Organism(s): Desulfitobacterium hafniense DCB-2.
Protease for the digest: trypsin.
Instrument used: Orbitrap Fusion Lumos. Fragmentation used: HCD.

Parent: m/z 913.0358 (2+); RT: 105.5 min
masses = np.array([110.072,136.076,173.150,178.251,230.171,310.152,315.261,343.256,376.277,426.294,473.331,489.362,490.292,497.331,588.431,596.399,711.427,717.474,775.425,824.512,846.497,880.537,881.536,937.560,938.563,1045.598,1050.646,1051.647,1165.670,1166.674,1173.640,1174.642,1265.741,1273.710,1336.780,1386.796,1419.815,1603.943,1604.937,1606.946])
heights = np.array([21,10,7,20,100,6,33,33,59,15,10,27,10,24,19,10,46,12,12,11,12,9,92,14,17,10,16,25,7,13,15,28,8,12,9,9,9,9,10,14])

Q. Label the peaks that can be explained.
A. imm. Y (136.076); cleaved tag (230.171); a_1 (315.261); b_1 (343.256); y_1 (376.277); b_2-64 (426.294); y_2 (489.362); b_2 (490.292); b_3-64 (497.331); y_3 (588.431); b_4-64 (596.399); b_5-64 (711.427); y_4 (717.474); b_5 (775.425); b_6-64 (824.512); y_5 (880.537); b_7-64 (881.536); y_6 (937.560); y_7 (1050.646); y_8 (1165.670); b_9-64 (1173.640)

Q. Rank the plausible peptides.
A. [+229.1629]-LM[+15.9949]AVDLGYEVIK[+229.1629] [99%]